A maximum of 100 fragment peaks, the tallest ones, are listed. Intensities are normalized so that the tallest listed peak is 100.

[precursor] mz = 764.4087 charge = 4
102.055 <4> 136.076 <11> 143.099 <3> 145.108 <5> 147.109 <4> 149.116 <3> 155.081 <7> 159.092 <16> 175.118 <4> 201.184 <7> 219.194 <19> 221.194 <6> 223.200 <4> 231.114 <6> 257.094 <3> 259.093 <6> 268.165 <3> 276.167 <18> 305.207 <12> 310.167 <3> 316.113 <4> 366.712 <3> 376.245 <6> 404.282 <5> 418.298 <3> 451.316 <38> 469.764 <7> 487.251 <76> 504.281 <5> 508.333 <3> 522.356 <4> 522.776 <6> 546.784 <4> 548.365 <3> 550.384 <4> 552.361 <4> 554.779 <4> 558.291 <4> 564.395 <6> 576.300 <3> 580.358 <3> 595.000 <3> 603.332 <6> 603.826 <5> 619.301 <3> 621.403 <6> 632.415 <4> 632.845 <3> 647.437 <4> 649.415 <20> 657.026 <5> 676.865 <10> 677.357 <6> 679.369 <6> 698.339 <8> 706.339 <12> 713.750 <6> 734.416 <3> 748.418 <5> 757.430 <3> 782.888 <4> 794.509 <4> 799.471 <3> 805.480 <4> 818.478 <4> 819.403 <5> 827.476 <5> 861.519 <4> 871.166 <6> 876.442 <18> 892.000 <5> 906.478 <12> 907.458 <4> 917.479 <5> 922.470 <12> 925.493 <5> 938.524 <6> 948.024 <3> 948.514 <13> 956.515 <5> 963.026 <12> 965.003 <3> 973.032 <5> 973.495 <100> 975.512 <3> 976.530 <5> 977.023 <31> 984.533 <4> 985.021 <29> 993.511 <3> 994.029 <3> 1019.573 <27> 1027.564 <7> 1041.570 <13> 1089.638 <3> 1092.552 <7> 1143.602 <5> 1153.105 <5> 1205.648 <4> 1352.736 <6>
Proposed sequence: [iTRAQ8plex]-AASSLGDW[Oxidation]LK[iTRAQ8plex]EEGIPGLSDIDTR (0.45)
Annotation:
m/z 175.118: y(1)
m/z 276.167: y(2)
m/z 504.281: y(4)
m/z 619.301: y(5)
m/z 706.339: y(6)
m/z 876.442: y(8)
m/z 973.495: y(9)
m/z 487.251: y(9)^2+
m/z 1143.602: y(11)
m/z 917.479: y(14)^2+
m/z 376.245: b(1)
m/z 906.478: b(7)
m/z 827.476: b(10)^2+
m/z 892.000: b(11)^2+
m/z 956.515: b(12)^2+
m/z 985.021: b(13)^2+
m/z 1041.570: b(14)^2+
m/z 603.332: b(4)-H2O
m/z 818.478: b(10)-H2O^2+
m/z 976.530: b(13)-NH3^2+
m/z 155.081: internal PG
m/z 259.093: internal EE
m/z 268.165: internal GIP
m/z 316.113: internal EEG
m/z 748.418: internal K[iTRAQ8plex]EEG
m/z 102.055: imm E
m/z 159.092: imm W

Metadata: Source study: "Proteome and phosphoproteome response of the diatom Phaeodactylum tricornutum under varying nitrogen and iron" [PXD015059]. Sample source (organism): Phaeodactylum tricornutum. Sample conditions: material: cells. Digestion protease: trypsin. Spectra from LTQ Orbitrap Velos.